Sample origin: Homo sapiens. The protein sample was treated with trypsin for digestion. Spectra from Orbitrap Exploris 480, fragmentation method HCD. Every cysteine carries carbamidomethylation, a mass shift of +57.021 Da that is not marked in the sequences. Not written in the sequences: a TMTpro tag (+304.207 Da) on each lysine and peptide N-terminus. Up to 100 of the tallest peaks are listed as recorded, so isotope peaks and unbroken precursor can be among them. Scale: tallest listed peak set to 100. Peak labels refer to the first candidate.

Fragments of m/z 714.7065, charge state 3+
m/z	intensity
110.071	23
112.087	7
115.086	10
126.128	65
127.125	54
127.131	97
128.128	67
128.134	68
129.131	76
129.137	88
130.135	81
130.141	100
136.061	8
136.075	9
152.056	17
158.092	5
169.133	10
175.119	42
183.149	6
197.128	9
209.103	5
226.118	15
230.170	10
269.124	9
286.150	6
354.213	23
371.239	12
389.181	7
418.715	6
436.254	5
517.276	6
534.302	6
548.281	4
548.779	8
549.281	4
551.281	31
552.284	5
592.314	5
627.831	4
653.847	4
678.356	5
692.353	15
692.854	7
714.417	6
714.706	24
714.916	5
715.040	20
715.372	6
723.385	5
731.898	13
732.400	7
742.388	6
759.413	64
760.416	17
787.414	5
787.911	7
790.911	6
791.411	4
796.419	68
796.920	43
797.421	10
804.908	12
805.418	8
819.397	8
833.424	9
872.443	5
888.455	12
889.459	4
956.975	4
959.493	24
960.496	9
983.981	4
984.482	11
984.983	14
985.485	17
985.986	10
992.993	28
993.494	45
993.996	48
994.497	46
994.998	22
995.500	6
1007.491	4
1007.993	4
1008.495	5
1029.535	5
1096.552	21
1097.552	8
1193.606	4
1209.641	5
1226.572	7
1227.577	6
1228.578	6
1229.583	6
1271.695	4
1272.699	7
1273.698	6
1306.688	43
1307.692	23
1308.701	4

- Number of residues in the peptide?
  Residues: 15.

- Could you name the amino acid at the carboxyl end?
  Arginine (R)

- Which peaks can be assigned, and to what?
  175.12: y1 +R; 371.24: y3 +PV; 534.30: y4 +Y; 759.41: y6 +PQ; 888.46: y7 +E; 959.49: y8 +A; 1096.55: y9 +H; 548.78: y9++; 1209.64: y10 +I; 1306.69: y11 +P; 653.85: y11++; 731.90: y12++ +R; 796.42: y13++ +E; 436.25: b1 +M; 551.28: b2 +D; 418.72: b4++ +ER; 592.31: b7++ +PIH; 627.83: b8++ +A; 692.35: b9++ +E; 804.91: b11++ +PQ; 158.09: y1-NH3; 354.21: y3-NH3; 517.28: y4-NH3; 742.39: y6-NH3; 723.39: y12-NH3++; 787.41: y13-H2O++; 787.91: y13-NH3++; 819.40: b4-NH3; 1029.54: b6-NH3; 714.71: prec+++; 169.13: PV-CO internal; 197.13: PV internal; 209.10: HA internal; 226.12: PQ internal; 286.15: ER internal; 389.18: PQY internal; 548.28: PIHAE internal; 110.07: immonium H; 112.09: immonium R-NH3; 136.08: immonium Y; 126.13: reporter; 127.13: reporter; 127.13: reporter; 128.13: reporter; 128.13: reporter; 129.13: reporter; 129.14: reporter; 130.14: reporter; 130.14: reporter; 549.28: y9++ M+1; 552.28: b2 M+1; 692.85: b9++ M+1; 715.04: prec+++ M+1; 715.37: prec+++ M+2; 732.40: y12++ M+1; 760.42: y6 M+1; 796.92: y13++ M+1; 797.42: y13++ M+2; 889.46: y7 M+1; 960.50: y8 M+1; 1097.55: y9 M+1; 1307.69: y11 M+1; 1308.70: y11 M+2

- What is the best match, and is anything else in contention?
  MDERPIHAEPQYPVR
Posterior probability: 99%

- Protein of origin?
  Cadherin-2 (CDH2, P19022), residues 809 to 823.

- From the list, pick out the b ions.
  b1, b2, b4, b7, b8, b9 and b11.